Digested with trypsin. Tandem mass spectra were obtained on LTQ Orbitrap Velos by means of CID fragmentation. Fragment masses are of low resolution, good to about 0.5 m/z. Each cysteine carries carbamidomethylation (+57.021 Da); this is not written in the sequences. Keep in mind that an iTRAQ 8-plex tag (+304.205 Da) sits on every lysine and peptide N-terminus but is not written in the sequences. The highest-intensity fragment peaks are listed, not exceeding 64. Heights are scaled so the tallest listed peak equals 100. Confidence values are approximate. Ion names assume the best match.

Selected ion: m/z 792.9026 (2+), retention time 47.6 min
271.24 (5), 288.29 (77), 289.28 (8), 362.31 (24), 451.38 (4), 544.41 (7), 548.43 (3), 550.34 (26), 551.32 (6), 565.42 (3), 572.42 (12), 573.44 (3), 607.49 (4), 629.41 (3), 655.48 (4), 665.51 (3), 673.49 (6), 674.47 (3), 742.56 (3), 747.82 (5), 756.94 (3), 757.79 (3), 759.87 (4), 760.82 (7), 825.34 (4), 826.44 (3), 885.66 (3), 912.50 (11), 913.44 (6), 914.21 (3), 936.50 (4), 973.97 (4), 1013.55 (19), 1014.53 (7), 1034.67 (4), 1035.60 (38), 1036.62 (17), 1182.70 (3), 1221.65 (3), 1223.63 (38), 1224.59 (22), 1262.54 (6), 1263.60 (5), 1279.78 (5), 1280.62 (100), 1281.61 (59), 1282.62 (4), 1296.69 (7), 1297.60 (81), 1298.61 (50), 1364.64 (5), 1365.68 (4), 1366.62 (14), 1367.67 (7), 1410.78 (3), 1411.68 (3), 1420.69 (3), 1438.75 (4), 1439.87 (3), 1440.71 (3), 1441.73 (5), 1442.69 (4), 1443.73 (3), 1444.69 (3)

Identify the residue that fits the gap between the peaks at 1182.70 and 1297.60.
The interval measures 114.90 and matches aspartate (D), residue mass 115.03.

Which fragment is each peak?
288.29 y2+, 550.34 y4+, 665.51 y5+, 825.34 y6+, 912.50 y7+, 1013.55 y8+, 1223.63 y10+, 362.31 b1+, 572.42 b3+, 673.49 b4+, 1035.60 b7+, 1182.70 b8+, 1297.60 b9+, 1410.78 b10+, 271.24 y2-NH3+, 655.48 b4-H2O+, 742.56 b5-H2O+, 1279.78 b9-H2O+, 544.41 a3+, 551.32 y4+ 13C, 573.44 b3+ 13C, 674.47 b4+ 13C, 913.44 y7+ 13C, 1014.53 y8+ 13C, 1036.62 b7+ 13C, 1224.59 y10+ 13C, 1298.61 b9+ 13C, 1411.68 b10+ 13C

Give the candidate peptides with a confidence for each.
GPITSCDFDLR
ID confidence: 99%

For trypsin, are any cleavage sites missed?
It has none.

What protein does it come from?
Dedicator of cytokinesis 8 (Dock8, A0A8I6A829, Rattus norvegicus), residues 196 to 206.